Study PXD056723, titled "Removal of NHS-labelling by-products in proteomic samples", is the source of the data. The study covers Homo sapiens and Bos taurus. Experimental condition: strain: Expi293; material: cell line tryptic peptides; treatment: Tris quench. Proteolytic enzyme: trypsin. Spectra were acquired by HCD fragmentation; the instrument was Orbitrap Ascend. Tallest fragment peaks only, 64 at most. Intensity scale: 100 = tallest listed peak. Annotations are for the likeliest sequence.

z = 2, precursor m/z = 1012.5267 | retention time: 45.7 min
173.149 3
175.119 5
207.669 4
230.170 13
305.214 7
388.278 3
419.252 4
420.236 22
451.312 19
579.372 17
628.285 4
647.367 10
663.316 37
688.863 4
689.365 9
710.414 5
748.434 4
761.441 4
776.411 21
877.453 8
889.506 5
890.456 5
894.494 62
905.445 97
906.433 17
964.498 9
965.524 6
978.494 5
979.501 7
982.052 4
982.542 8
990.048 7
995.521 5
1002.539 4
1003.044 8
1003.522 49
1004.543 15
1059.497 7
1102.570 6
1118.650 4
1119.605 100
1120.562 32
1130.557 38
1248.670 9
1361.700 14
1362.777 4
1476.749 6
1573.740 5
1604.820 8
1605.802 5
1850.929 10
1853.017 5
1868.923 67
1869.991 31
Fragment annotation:
451.31	y1
579.37	y3
710.41	y4
894.49	y6
965.52	y7
1119.61	y9
1248.67	y10
1476.75	y12
1604.82	y13
420.24	b1
663.32	b3
776.41	b4
905.45	b5
1059.50	b7
1130.56	b8
1573.74	b13
877.45	y6-NH3
1004.54	y8-H2O
1102.57	y9-NH3
1003.52	prec-H2O²⁺
305.21	cleaved tag
Best candidate: [+304.2071]-DQDLEPGAPSMGAK[+304.2071], probability 0.99
Mods: a TMTpro tag on the N-terminus and a TMTpro tag on K14
Error: -7.6 ppm
Cleavages seen: 10 of 13
Precursor neutral mass: 2023.039 Da
Order not shown by the fragments: P6-G7, P9-S10, G12-A13